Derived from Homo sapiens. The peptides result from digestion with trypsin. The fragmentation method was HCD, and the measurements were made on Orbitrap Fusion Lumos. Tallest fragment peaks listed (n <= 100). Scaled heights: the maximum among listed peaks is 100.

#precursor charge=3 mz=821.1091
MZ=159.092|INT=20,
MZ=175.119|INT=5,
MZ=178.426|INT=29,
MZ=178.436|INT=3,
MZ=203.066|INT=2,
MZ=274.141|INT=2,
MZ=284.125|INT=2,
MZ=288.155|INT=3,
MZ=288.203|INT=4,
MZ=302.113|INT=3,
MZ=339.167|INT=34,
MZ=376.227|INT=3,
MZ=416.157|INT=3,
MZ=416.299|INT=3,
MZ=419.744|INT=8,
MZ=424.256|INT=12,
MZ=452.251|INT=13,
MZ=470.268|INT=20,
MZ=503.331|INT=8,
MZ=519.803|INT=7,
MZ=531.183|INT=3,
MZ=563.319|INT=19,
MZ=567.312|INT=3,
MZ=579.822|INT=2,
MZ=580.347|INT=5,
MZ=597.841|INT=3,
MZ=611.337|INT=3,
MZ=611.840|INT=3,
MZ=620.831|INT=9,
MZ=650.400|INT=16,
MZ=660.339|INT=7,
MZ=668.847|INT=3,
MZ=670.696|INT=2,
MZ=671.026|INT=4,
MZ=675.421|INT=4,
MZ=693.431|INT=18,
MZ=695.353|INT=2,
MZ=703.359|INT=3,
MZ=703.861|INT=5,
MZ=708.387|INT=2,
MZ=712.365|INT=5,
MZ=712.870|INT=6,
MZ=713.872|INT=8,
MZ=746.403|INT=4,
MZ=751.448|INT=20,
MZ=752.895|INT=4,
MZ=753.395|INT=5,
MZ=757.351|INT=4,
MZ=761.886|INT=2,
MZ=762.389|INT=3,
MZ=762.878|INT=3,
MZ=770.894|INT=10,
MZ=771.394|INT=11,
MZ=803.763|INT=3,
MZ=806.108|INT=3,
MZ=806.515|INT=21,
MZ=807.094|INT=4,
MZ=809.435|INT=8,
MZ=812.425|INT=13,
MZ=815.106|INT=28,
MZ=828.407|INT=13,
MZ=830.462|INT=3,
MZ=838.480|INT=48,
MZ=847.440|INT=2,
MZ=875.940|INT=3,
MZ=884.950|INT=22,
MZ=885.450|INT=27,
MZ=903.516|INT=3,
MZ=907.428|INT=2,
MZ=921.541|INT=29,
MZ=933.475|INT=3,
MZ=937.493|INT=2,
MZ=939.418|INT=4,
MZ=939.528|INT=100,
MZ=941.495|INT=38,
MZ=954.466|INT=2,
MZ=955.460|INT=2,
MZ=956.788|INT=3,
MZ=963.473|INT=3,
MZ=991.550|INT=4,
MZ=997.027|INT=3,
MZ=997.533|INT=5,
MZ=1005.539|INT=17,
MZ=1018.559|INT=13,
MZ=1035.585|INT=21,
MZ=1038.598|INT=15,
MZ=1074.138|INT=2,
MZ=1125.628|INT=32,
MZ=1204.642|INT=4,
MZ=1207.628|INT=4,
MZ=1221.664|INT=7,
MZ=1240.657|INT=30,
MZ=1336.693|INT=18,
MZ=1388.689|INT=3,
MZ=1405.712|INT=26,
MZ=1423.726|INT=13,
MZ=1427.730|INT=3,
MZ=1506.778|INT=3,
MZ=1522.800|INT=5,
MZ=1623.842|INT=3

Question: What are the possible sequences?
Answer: [Gln->pyro-Glu]-QLNLKLLDNWDSVTSTFSKLR
Estimated confidence: almost certain, 99%
Lower-ranked matches: none found

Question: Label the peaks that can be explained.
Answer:
159.092	imm. W
175.119	y(1)
203.066	DS internal
288.155	SVT internal
288.203	y(2)
302.113	WD internal
339.167	b(3)
376.227	y(6)^2
416.157	DNW internal
416.299	y(3)
419.744	y(7)^2
424.256	a(4)
452.251	b(4)
470.268	y(8)^2
503.331	y(4)
519.803	y(9)^2
531.183	DNWD internal
563.319	y(10)^2
580.347	b(5)
611.337	b(10)^2
611.840	b(10)^2 13C
620.831	y(11)^2
650.400	y(5)
660.339	b(11)-NH3^2
668.847	b(11)^2
675.421	b(6)-H2O
693.431	b(6)
703.359	b(12)-H2O^2
708.387	y(18)^3
712.365	b(12)^2
712.870	b(12)^2 13C
713.872	y(12)^2
746.403	y(19)^3
751.448	y(6)
752.895	b(13)-H2O^2
753.395	b(13)-NH3^2
770.894	y(13)^2
771.394	y(13)^2 13C
806.515	b(7)
812.425	b(14)^2
815.106	prec-H2O^3
828.407	y(14)^2
838.480	y(7)
875.940	y(15)-H2O^2
884.950	y(15)^2
885.450	y(15)^2 13C
921.541	b(8)
939.528	y(8)
941.495	y(16)^2
997.027	y(17)-NH3^2
997.533	y(17)-NH3^2 13C
1005.539	y(17)^2
1018.559	b(9)-NH3
1035.585	b(9)
1038.598	y(9)
1125.628	y(10)
1204.642	b(10)-NH3
1221.664	b(10)
1240.657	y(11)
1336.693	b(11)
1405.712	b(12)-H2O
1423.726	b(12)
1522.800	b(13)
1623.842	b(14)